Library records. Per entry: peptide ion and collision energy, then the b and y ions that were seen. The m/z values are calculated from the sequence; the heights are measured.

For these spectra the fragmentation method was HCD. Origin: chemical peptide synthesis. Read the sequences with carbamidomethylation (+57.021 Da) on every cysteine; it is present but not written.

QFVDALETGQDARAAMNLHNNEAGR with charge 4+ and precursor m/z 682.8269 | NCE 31
175.119 [8] (y1) / 276.134 [33] (b2) / 303.178 [16] (y3) / 375.203 [16] (b3) / 399.186 [39] (y7^2) / 432.220 [5] (y4) / 433.207 [6] (y12^3) / 455.728 [9] (y8^2) / 508.920 [36] (y14^3) / 512.750 [7] (y9^2) /
546.263 [25] (y5) / 547.262 [9] (y15^3) / 561.267 [3] (b5) / 578.270 [5] (y10^2) / 589.948 [4] (y16^3) / 608.955 [22] (y17^3) / 613.788 [3] (y11^2) / 642.638 [69] (y18^3) / 649.307 [6] (y12^2) / 660.306 [76] (y6) /
685.652 [100] (y19^3) / 723.347 [87] (y20^3) / 727.357 [3] (y13^2) / 747.026 [47] (y21^3) / 762.876 [34] (y14^2) / 785.368 [68] (y22^3) / 797.365 [41] (y7) / 803.393 [7] (b7) / 818.391 [27] (y23^3) / 820.390 [16] (y15^2) /
867.414 [4] (y24^3) / 884.419 [13] (y16^2) / 910.449 [7] (y8) / 912.930 [48] (y17^2) / 963.453 [87] (y18^2) / 1024.492 [9] (y9) / 1027.975 [63] (y19^2) / 1084.517 [16] (y20^2) / 1120.035 [6] (y21^2) / 1155.532 [4] (y10) /
1177.549 [14] (y22^2)

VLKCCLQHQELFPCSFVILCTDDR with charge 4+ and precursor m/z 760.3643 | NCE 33
175.119 [23] (y1) / 213.160 [8] (b2) / 290.146 [37] (y2) / 333.629 [5] (y5^2) / 341.255 [1] (b3) / 387.704 [1] (b6^2) / 390.171 [6] (y6^2) / 405.173 [10] (y3) / 432.878 [1] (b10^3) / 446.713 [3] (y7^2) /
470.572 [2] (b11^3) / 501.285 [1] (b4) / 506.221 [25] (y4) / 519.595 [2] (b12^3) / 520.262 [1] (b8^2) / 551.946 [1] (b13^3) / 584.292 [3] (b9^2) / 648.813 [14] (b10^2) / 666.251 [89] (y5) / 705.355 [39] (b11^2) /
741.839 [1] (y12^2) / 774.400 [2] (b6) / 778.889 [85] (b12^2) / 779.335 [100] (y6) / 827.416 [5] (b13^2) / 892.419 [78] (y7) / 902.459 [2] (b7) / 907.431 [7] (b14^2) / 936.437 [2] (y15^2) / 950.947 [17] (b15^2) /
991.488 [24] (y8) / 1024.481 [12] (b16^2) / 1039.518 [3] (b8) / 1074.015 [5] (b17^2) / 1130.557 [2] (b18^2) / 1138.556 [3] (y9) / 1167.576 [1] (b9) / 1225.588 [3] (y10) / 1296.619 [2] (b10) / 1409.703 [6] (b11) /
1556.771 [19] (b12)

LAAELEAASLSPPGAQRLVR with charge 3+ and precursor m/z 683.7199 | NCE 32
175.119 [11] (y1) / 185.128 [45] (b2) / 256.166 [22] (b3) / 274.187 [1] (y2) / 385.208 [27] (b4) / 387.271 [1] (y3) / 448.775 [2] (y8^2) / 497.301 [30] (y9^2) / 498.292 [8] (b5) / 540.817 [30] (y10^2) /
597.359 [18] (y11^2) / 627.335 [5] (b6) / 640.875 [57] (y12^2) / 676.394 [70] (y13^2) / 698.372 [3] (b7) / 711.912 [98] (y14^2) / 769.409 [2] (b8) / 776.434 [100] (y15^2) / 832.976 [67] (y16^2) / 888.486 [5] (b18^2) /
896.542 [1] (y8) / 897.497 [31] (y17^2) / 933.016 [54] (y18^2) / 968.534 [19] (y19^2) / 969.525 [11] (b10) / 993.595 [3] (y9) / 1080.627 [1] (y10)

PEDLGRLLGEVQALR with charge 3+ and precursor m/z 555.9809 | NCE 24
175.119 [3] (y1) / 227.103 [30] (b2) / 342.130 [10] (b3) / 391.214 [4] (b7^2) / 447.756 [8] (b8^2) / 455.214 [3] (b4) / 487.299 [5] (y4) / 540.788 [6] (b10^2) / 586.367 [4] (y5) / 590.322 [6] (b11^2) /
606.365 [17] (y11^2) / 662.907 [27] (y12^2) / 668.336 [2] (b6) / 689.870 [2] (b13^2) / 720.420 [100] (y13^2) / 746.412 [5] (b14^2) / 772.431 [6] (y7) / 784.941 [47] (y14^2) / 1080.568 [2] (b10)

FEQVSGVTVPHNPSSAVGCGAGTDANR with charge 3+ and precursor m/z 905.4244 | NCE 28
175.119 [5] (y1) / 238.117 [2] (y4^2) / 277.118 [28] (b2) / 360.199 [15] (y3) / 405.177 [75] (b3) / 461.196 [4] (y9^2) / 489.707 [2] (y10^2) / 504.245 [16] (b4) / 539.241 [2] (y11^2) / 576.274 [3] (y5) /
591.277 [6] (b5) / 633.295 [14] (y6) / 648.299 [6] (b6) / 696.849 [2] (b13^2) / 704.332 [6] (y7) / 710.318 [5] (y15^2) / 747.367 [8] (b7) / 761.354 [20] (y8) / 819.400 [3] (b16^2) / 835.869 [10] (y17^2) /
848.415 [4] (b8) / 884.395 [100] (y18^2) / 921.384 [10] (y9) / 933.929 [11] (y19^2) / 947.483 [4] (b9) / 978.406 [41] (y10) / 984.453 [21] (y20^2) / 1033.987 [6] (y21^2) / 1062.498 [30] (y22^2) / 1077.474 [14] (y11) /
1106.014 [65] (y23^2) / 1155.548 [21] (y24^2) / 1219.578 [5] (y25^2) / 1235.543 [5] (y13) / 1419.628 [28] (y15) / 1533.671 [7] (y16) / 1767.783 [10] (y18)

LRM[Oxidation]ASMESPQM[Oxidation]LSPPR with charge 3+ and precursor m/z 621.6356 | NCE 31
175.119 [20] (y1) / 272.172 [11] (y2) / 369.224 [89] (y3) / 418.194 [5] (b7^2) / 456.257 [100] (y4) / 461.710 [3] (b8^2) / 471.247 [94] (y8^2) / 488.265 [4] (b4) / 514.763 [11] (y9^2) / 569.341 [79] (y5) /
574.265 [22] (b10^2) / 575.297 [15] (b5) / 647.783 [19] (b11^2) / 706.337 [22] (b6) / 716.376 [54] (y6) / 835.380 [38] (b7) / 844.435 [21] (y7) / 922.412 [79] (b8) / 941.487 [33] (y8) / 1147.523 [12] (b10)

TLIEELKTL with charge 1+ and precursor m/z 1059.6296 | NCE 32
215.139 [100] (b2) / 328.223 [48] (b3) / 361.245 [33] (y3) / 457.266 [75] (b4) / 586.308 [83] (b5) / 699.392 [30] (b6) / 928.535 [55] (b8)

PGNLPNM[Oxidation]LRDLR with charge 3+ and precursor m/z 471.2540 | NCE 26
155.081 [28] (b2) / 175.119 [13] (y1) / 269.124 [29] (b3) / 288.203 [76] (y2) / 382.208 [16] (b4) / 403.230 [6] (y3) / 467.250 [14] (y7^2) / 505.266 [6] (b9^2) / 515.777 [75] (y8^2) / 562.779 [38] (b10^2) /
572.319 [18] (y9^2) / 629.340 [44] (y10^2) / 657.851 [100] (y11^2)

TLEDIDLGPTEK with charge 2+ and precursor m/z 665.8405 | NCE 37
147.113 [7] (y1) / 215.139 [78] (b2) / 276.155 [16] (y2) / 344.182 [5] (b3) / 377.203 [8] (y3) / 459.209 [12] (b4) / 474.256 [61] (y4) / 531.277 [100] (y5) / 572.293 [1] (b5) / 615.317 [1] (y11^2) /
644.361 [55] (y6) / 759.388 [46] (y7) / 872.472 [19] (y8) / 987.499 [23] (y9) / 1116.542 [37] (y10) / 1229.626 [1] (y11)

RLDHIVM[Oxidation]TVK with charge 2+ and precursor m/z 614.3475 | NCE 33
147.113 [55] (y1) / 246.181 [31] (y2) / 270.192 [4] (b2) / 318.185 [22] (b5^2) / 347.229 [24] (y3) / 367.719 [36] (b6^2) / 385.219 [100] (b3) / 441.237 [79] (b7^2) / 491.761 [64] (b8^2) / 494.264 [21] (y4) /
522.278 [36] (b4) / 541.295 [7] (b9^2) / 593.333 [16] (y5) / 635.362 [44] (b5) / 734.431 [60] (b6) / 843.476 [30] (y7) / 881.466 [14] (b7) / 982.514 [11] (b8) / 1071.587 [2] (y9) / 1081.582 [18] (b9)

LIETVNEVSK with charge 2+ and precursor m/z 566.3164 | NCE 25
147.113 [6] (y1) / 227.175 [49] (b2) / 234.145 [4] (y2) / 356.218 [6] (b3) / 453.232 [4] (y8^2) / 457.266 [2] (b4) / 509.774 [5] (y9^2) / 576.299 [11] (y5) / 675.367 [8] (y6) / 776.415 [28] (y7) /
905.457 [100] (y8) / 1018.542 [5] (y9)